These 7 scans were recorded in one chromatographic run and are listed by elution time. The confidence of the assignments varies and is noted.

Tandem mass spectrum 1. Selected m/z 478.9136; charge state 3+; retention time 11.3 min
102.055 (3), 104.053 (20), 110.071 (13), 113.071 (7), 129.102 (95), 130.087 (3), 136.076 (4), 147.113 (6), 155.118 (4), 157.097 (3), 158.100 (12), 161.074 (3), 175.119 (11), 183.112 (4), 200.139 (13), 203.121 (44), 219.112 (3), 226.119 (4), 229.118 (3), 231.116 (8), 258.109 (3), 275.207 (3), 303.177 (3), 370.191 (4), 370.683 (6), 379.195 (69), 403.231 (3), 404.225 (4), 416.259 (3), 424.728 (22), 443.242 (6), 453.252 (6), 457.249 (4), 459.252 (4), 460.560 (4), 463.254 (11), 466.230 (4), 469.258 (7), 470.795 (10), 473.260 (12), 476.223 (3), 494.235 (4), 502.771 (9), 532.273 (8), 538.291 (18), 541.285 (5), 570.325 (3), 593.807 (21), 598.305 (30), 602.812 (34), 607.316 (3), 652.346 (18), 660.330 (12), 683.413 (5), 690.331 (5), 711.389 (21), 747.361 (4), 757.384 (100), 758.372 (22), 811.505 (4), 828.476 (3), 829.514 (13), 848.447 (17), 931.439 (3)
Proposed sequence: MVEAGVHLGHQTR 0.99
Assigned peaks:
102.055 3 immonium E
104.053 20 immonium M
110.071 13 immonium H
113.071 7 unknown
129.102 95 unknown
130.087 3 unknown
136.076 4 unknown
147.113 6 unknown
155.118 4 unknown
157.097 3 unknown
158.100 12 unknown
161.074 3 unknown
175.119 11 y1
183.112 4 unknown
200.139 13 unknown
203.121 44 a2
219.112 3 unknown
226.119 4 unknown
229.118 3 unknown
231.116 8 b2
258.109 3 internal EAG
275.207 3 unknown
303.177 3 unknown
370.191 4 unknown
370.683 6 unknown
379.195 69 unknown
403.231 3 unknown
404.225 4 y3
416.259 3 unknown
424.728 22 y7^2
443.242 6 unknown
453.252 6 unknown
457.249 4 unknown
459.252 4 unknown
460.560 4 unknown
463.254 11 unknown
466.230 4 unknown
469.258 7 unknown
470.795 10 unknown
473.260 12 unknown
476.223 3 unknown
494.235 4 unknown
502.771 9 y9^2
532.273 8 unknown
538.291 18 y10^2
541.285 5 y4
570.325 3 unknown
593.807 21 y11-H2O^2
598.305 30 y5
602.812 34 y11^2
607.316 3 unknown
652.346 18 y12^2
660.330 12 unknown
683.413 5 unknown
690.331 5 unknown
711.389 21 y6
747.361 4 unknown
757.384 100 unknown
758.372 22 unknown
811.505 4 unknown
828.476 3 unknown
829.514 13 unknown
848.447 17 y7
931.439 3 unknown

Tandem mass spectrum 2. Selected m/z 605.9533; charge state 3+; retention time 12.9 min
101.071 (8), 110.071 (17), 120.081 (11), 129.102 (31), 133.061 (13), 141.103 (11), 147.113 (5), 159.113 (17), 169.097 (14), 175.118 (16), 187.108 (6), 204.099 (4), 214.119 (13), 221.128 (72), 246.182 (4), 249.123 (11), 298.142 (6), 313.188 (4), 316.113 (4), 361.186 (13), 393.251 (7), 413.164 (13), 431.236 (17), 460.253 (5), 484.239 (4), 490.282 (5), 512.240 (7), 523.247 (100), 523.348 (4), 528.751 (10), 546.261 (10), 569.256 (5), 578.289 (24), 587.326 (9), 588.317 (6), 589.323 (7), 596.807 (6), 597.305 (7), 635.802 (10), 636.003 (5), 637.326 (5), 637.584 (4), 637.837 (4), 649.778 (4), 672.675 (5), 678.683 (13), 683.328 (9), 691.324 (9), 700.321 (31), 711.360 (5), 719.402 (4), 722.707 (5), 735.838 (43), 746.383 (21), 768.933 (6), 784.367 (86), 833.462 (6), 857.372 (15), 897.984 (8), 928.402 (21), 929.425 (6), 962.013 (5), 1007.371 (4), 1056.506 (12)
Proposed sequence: TFPAEDVKAC[Propionamide]HDAGQR 0.90
Assigned peaks:
101.071 8 immonium Q
110.071 17 immonium H
120.081 11 immonium F
129.102 31 unknown
133.061 13 unknown
141.103 11 internal PA-CO
147.113 5 unknown
159.113 17 unknown
169.097 14 internal PA
175.118 16 y1
187.108 6 unknown
204.099 4 unknown
214.119 13 unknown
221.128 72 a2
246.182 4 unknown
249.123 11 b2
298.142 6 internal PAE
313.188 4 unknown
316.113 4 internal AED
361.186 13 unknown
393.251 7 unknown
413.164 13 internal PAED
431.236 17 y4
460.253 5 unknown
484.239 4 unknown
490.282 5 unknown
512.240 7 unknown
523.247 100 y14^3
523.348 4 unknown
528.751 10 y9^2
546.261 10 b5
569.256 5 unknown
578.289 24 y10^2
587.326 9 unknown
588.317 6 unknown
589.323 7 unknown
596.807 6 unknown
597.305 7 unknown
635.802 10 b11^2
636.003 5 unknown
637.326 5 unknown
637.584 4 unknown
637.837 4 unknown
649.778 4 unknown
672.675 5 unknown
678.683 13 unknown
683.328 9 y6
691.324 9 y12-H2O^2
700.321 31 y12^2
711.360 5 unknown
719.402 4 unknown
722.707 5 unknown
735.838 43 y13^2
746.383 21 unknown
768.933 6 unknown
784.367 86 y14^2
833.462 6 unknown
857.372 15 y7
897.984 8 unknown
928.402 21 y8
929.425 6 unknown
962.013 5 unknown
1007.371 4 unknown
1056.506 12 y9

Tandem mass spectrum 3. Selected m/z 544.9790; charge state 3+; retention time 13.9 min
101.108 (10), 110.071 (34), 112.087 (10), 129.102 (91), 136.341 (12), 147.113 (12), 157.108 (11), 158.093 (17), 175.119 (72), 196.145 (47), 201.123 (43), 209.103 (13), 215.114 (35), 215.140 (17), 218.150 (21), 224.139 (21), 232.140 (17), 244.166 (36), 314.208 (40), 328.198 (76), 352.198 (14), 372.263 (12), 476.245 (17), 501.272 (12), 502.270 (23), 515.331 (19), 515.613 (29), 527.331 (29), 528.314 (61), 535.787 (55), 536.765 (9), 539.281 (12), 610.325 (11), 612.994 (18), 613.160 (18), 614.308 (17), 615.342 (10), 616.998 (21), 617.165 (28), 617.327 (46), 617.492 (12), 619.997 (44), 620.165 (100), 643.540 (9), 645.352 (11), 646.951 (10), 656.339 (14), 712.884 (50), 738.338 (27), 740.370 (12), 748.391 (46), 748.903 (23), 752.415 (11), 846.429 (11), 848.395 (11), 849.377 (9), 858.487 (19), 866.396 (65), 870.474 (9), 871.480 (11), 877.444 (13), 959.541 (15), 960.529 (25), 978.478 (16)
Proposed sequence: KTLVIVTHDEHLAR at M+1 0.85 or something else 0.15
Assigned peaks:
101.108 10 a1
110.071 34 immonium H
112.087 10 immonium R-NH3
129.102 91 unknown
136.341 12 unknown
147.113 12 unknown
157.108 11 y1-H2O
158.093 17 y1-NH3
175.119 72 y1
196.145 47 unknown
201.123 43 unknown
209.103 13 unknown
215.114 35 unknown
215.140 17 unknown
218.150 21 unknown
224.139 21 unknown
232.140 17 unknown
244.166 36 unknown
314.208 40 unknown
328.198 76 unknown
352.198 14 unknown
372.263 12 unknown
476.245 17 unknown
501.272 12 unknown
502.270 23 unknown
515.331 19 unknown
515.613 29 unknown
527.331 29 unknown
528.314 61 unknown
535.787 55 unknown
536.765 9 unknown
539.281 12 y9^2
610.325 11 unknown
612.994 18 unknown
613.160 18 unknown
614.308 17 unknown
615.342 10 unknown
616.998 21 unknown
617.165 28 unknown
617.327 46 unknown
617.492 12 unknown
619.997 44 unknown
620.165 100 unknown
643.540 9 unknown
645.352 11 y11^2
646.951 10 unknown
656.339 14 unknown
712.884 50 unknown
738.338 27 unknown
740.370 12 y6
748.391 46 unknown
748.903 23 unknown
752.415 11 y13^2
846.429 11 unknown
848.395 11 unknown
849.377 9 unknown
858.487 19 unknown
866.396 65 unknown
870.474 9 unknown
871.480 11 unknown
877.444 13 unknown
959.541 15 unknown
960.529 25 unknown
978.478 16 y8

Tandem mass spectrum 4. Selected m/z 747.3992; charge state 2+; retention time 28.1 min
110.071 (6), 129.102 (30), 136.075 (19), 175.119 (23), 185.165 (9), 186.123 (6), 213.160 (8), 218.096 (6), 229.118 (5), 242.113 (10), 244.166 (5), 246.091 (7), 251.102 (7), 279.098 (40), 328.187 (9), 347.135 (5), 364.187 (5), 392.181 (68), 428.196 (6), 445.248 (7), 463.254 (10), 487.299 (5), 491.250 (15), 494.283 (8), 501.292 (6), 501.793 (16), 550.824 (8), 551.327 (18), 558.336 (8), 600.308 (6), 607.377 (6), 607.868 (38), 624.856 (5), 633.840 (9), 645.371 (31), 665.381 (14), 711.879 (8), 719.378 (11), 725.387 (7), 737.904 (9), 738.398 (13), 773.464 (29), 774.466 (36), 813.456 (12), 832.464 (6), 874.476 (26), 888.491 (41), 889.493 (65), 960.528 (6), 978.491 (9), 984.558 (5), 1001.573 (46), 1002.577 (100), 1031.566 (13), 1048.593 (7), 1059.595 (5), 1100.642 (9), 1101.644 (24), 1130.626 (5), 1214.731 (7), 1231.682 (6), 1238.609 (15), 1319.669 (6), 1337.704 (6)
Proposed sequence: AC[Propionamide]TVAQLIEYRR 0.75 or something else 0.25
Assigned peaks:
110.071 6 unknown
129.102 30 unknown
136.075 19 immonium Y
175.119 23 y1
185.165 9 unknown
186.123 6 unknown
213.160 8 unknown
218.096 6 a2
229.118 5 unknown
242.113 10 unknown
244.166 5 unknown
246.091 7 b2
251.102 7 unknown
279.098 40 unknown
328.187 9 unknown
347.135 5 b3
364.187 5 unknown
392.181 68 unknown
428.196 6 b4-H2O
445.248 7 unknown
463.254 10 unknown
487.299 5 unknown
491.250 15 unknown
494.283 8 y3
501.292 6 unknown
501.793 16 unknown
550.824 8 unknown
551.327 18 unknown
558.336 8 unknown
600.308 6 unknown
607.377 6 unknown
607.868 38 unknown
624.856 5 y10^2
633.840 9 unknown
645.371 31 unknown
665.381 14 unknown
711.879 8 y11^2
719.378 11 y5-NH3
725.387 7 unknown
737.904 9 unknown
738.398 13 prec-H2O^2
773.464 29 unknown
774.466 36 unknown
813.456 12 unknown
832.464 6 y6-NH3
874.476 26 unknown
888.491 41 unknown
889.493 65 unknown
960.528 6 y7-NH3
978.491 9 unknown
984.558 5 unknown
1001.573 46 unknown
1002.577 100 unknown
1031.566 13 y8-NH3
1048.593 7 y8
1059.595 5 unknown
1100.642 9 unknown
1101.644 24 unknown
1130.626 5 y9-NH3
1214.731 7 unknown
1231.682 6 y10-NH3
1238.609 15 unknown
1319.669 6 b11
1337.704 6 unknown

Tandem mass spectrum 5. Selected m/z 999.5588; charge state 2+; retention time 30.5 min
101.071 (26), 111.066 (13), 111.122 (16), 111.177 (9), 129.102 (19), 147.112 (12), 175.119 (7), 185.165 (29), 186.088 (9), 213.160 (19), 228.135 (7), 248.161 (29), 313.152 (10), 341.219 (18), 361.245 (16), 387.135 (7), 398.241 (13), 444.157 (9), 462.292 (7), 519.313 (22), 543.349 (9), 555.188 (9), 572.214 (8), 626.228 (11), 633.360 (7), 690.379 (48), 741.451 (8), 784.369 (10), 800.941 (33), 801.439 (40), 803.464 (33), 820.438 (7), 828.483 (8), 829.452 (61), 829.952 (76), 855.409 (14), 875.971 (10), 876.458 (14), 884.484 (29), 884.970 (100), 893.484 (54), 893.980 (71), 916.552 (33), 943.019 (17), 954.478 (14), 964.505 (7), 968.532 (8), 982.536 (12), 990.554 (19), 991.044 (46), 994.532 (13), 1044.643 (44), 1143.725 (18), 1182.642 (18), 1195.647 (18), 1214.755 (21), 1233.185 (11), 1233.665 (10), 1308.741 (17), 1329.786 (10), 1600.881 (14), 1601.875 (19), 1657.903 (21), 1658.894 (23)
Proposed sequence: LVQGPC[Propionamide]DAVKLLGNGTLTK 0.75 or something else 0.25
Assigned peaks:
101.071 26 immonium Q
111.066 13 unknown
111.122 16 unknown
111.177 9 unknown
129.102 19 y1-H2O
147.112 12 y1
175.119 7 unknown
185.165 29 a2
186.088 9 internal QG
213.160 19 b2
228.135 7 internal VQ
248.161 29 y2
313.152 10 unknown
341.219 18 b3
361.245 16 y3
387.135 7 internal PC[Propionamide]D
398.241 13 b4
444.157 9 internal GPC[Propionamide]D
462.292 7 y4
519.313 22 y5
543.349 9 unknown
555.188 9 unknown
572.214 8 unknown
626.228 11 unknown
633.360 7 y6
690.379 48 y7
741.451 8 unknown
784.369 10 b7
800.941 33 y15^2
801.439 40 y15^2 isotope
803.464 33 y8
820.438 7 y16-H2O^2
828.483 8 unknown
829.452 61 y16^2
829.952 76 y16^2 isotope
855.409 14 b8
875.971 10 b17^2
876.458 14 unknown
884.484 29 y17-H2O^2
884.970 100 y17-NH3^2
893.484 54 y17^2
893.980 71 y17^2 isotope
916.552 33 y9
943.019 17 y18^2
954.478 14 b9
964.505 7 unknown
968.532 8 unknown
982.536 12 unknown
990.554 19 prec-H2O^2
991.044 46 prec-NH3^2
994.532 13 unknown
1044.643 44 y10
1143.725 18 y11
1182.642 18 unknown
1195.647 18 b11
1214.755 21 y12
1233.185 11 unknown
1233.665 10 unknown
1308.741 17 b12
1329.786 10 y13
1600.881 14 y15
1601.875 19 y15 isotope
1657.903 21 y16
1658.894 23 y16 isotope

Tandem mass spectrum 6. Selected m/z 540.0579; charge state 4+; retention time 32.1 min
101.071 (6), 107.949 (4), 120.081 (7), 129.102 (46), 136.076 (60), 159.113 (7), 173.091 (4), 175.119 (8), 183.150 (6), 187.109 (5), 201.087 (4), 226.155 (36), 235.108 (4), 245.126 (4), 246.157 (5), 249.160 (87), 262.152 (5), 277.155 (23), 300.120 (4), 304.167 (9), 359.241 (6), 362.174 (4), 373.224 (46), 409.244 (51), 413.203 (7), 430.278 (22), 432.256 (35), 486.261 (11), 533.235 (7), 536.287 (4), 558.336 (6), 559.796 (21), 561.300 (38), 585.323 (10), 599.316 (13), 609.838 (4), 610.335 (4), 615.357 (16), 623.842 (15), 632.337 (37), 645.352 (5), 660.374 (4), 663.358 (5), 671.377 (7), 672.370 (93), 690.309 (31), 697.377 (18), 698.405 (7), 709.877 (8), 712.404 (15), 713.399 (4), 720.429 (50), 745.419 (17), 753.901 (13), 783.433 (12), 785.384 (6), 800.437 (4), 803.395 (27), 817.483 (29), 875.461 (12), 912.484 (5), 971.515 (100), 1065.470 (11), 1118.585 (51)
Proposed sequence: KDLLDIN[Deamidated]GKVFIGQGQAIAR 0.75 or something else 0.25
Assigned peaks:
101.071 6 immonium Q
107.949 4 unknown
120.081 7 immonium F
129.102 46 unknown
136.076 60 unknown
159.113 7 unknown
173.091 4 unknown
175.119 8 y1
183.150 6 unknown
187.109 5 unknown
201.087 4 unknown
226.155 36 unknown
235.108 4 unknown
245.126 4 unknown
246.157 5 y2
249.160 87 unknown
262.152 5 unknown
277.155 23 unknown
300.120 4 unknown
304.167 9 unknown
359.241 6 y3
362.174 4 unknown
373.224 46 unknown
409.244 51 unknown
413.203 7 unknown
430.278 22 y4
432.256 35 unknown
486.261 11 unknown
533.235 7 unknown
536.287 4 unknown
558.336 6 y5
559.796 21 unknown
561.300 38 unknown
585.323 10 b5
599.316 13 unknown
609.838 4 unknown
610.335 4 unknown
615.357 16 y6
623.842 15 unknown
632.337 37 unknown
645.352 5 unknown
660.374 4 unknown
663.358 5 unknown
671.377 7 unknown
672.370 93 unknown
690.309 31 unknown
697.377 18 unknown
698.405 7 b6
709.877 8 unknown
712.404 15 unknown
713.399 4 unknown
720.429 50 unknown
745.419 17 unknown
753.901 13 unknown
783.433 12 unknown
785.384 6 unknown
800.437 4 y8
803.395 27 unknown
817.483 29 unknown
875.461 12 unknown
912.484 5 unknown
971.515 100 unknown
1065.470 11 unknown
1118.585 51 unknown

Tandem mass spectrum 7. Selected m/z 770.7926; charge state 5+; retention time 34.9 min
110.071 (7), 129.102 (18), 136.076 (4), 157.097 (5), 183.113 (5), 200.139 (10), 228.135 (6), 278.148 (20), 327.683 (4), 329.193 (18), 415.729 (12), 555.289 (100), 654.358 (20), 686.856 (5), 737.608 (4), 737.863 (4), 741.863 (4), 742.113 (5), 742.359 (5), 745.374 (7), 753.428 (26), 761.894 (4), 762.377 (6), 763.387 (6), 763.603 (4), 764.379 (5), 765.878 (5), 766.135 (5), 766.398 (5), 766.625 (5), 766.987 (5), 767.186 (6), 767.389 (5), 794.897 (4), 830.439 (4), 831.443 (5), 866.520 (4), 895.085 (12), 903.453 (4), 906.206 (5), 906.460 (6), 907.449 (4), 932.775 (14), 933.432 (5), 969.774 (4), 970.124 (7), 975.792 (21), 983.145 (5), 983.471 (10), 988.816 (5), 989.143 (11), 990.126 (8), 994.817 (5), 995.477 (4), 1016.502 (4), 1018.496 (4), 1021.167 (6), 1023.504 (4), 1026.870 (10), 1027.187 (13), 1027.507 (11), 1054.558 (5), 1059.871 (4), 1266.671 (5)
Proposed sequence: QVVLVHGDPDAVEWMHHTLSAKMPDSTIVVPEPGR at M+2 0.90
Assigned peaks:
110.071 7 immonium H
129.102 18 unknown
136.076 4 unknown
157.097 5 unknown
183.113 5 unknown
200.139 10 a2
228.135 6 b2
278.148 20 y5^2
327.683 4 y6^2
329.193 18 y3
415.729 12 b8-H2O^2
555.289 100 y5
654.358 20 y6
686.856 5 unknown
737.608 4 unknown
737.863 4 unknown
741.863 4 unknown
742.113 5 unknown
742.359 5 unknown
745.374 7 unknown
753.428 26 y7
761.894 4 unknown
762.377 6 unknown
763.387 6 unknown
763.603 4 unknown
764.379 5 b14-H2O^2
765.878 5 unknown
766.135 5 unknown
766.398 5 unknown
766.625 5 unknown
766.987 5 prec-NH3^5
767.186 6 prec-NH3^5 isotope
767.389 5 prec-NH3^5 2nd isotope
794.897 4 unknown
830.439 4 unknown
831.443 5 b8-NH3
866.520 4 y8
895.085 12 unknown
903.453 4 unknown
906.206 5 unknown
906.460 6 y24^3
907.449 4 b16^2
932.775 14 unknown
933.432 5 unknown
969.774 4 unknown
970.124 7 unknown
975.792 21 unknown
983.145 5 unknown
983.471 10 unknown
988.816 5 unknown
989.143 11 unknown
990.126 8 unknown
994.817 5 b27^3
995.477 4 unknown
1016.502 4 unknown
1018.496 4 unknown
1021.167 6 unknown
1023.504 4 unknown
1026.870 10 unknown
1027.187 13 unknown
1027.507 11 unknown
1054.558 5 unknown
1059.871 4 unknown
1266.671 5 y12

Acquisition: Sampled organism(s): Akkermansia muciniphila ATCC BAA-835. Sample details: strain: MucT (ATCC BAA-835); material: cells; medium: basal medium; treatment: vehicle control; time: 12 h. enzyme=trypsin. Spectra from Orbitrap Exploris 480, fragmentation method HCD.